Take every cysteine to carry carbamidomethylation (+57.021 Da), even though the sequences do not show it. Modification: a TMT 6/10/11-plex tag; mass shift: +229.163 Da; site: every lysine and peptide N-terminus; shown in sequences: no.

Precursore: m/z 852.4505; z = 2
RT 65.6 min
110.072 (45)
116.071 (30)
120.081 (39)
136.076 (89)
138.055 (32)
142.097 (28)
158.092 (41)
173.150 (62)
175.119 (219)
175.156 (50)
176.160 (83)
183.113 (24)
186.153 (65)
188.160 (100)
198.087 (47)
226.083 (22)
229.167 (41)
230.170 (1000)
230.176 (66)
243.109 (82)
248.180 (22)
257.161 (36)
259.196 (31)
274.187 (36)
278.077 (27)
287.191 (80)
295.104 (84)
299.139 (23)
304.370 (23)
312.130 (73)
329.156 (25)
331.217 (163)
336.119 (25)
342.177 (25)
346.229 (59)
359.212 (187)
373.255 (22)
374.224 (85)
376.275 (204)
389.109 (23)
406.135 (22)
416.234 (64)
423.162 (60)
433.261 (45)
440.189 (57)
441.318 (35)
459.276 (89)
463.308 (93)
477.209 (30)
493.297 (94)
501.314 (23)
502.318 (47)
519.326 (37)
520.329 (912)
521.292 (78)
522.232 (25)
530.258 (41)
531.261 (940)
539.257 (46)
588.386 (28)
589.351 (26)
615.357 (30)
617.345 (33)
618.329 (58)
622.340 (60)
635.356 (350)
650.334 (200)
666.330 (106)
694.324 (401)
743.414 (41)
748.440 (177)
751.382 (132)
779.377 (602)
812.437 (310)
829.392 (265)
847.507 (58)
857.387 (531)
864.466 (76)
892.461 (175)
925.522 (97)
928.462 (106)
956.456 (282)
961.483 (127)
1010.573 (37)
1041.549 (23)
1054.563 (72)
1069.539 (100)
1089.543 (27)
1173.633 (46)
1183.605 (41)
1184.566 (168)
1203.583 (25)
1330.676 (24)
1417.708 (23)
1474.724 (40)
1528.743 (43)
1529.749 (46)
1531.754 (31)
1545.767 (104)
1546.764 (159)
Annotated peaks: immonium Y 136.08; cleaved tag 230.17; a1 331.22; internal GDY 336.12; b1 359.21; y1 376.28; b2 416.23; y2 463.31; y3-H2O 502.32; y3 520.33; b3 531.26; y4-H2O 617.35; y4-NH3 618.33; y4 635.36; a4 666.33; b4 694.32; y5 748.44; a5 829.39; y6 847.51; b5 857.39; a6 928.46; b6 956.46; y7 1010.57; a7 1041.55; b7 1069.54; y8 1173.63; b8 1184.57
Putative peptide: EGDYYVLN[Deamidated]GSK, 99%
Mods: deamidation on N8 | Formula: C71[13C]8H120N14[15N]2O25 | Calculated mass: 1702.8820 Da | Intensity explained: 57% | Bonds covered: 10 of 10 | From protein: Short/branched chain specific acyl-CoA dehydrogenase, mitochondrial (ACADSB, P45954) | Location: 195-205 | Protein's organism: Homo sapiens | Precursor neutral mass: 1702.886 Da | Residues whose order the peaks leave open: none

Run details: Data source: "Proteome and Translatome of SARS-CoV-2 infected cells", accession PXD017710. This sample is of Homo sapiens origin. Sample conditions: run type: fraction series; material: cells; fraction: 3. Proteins were cut into peptides with trypsin. Instrument: Q Exactive HF (fragmentation by HCD).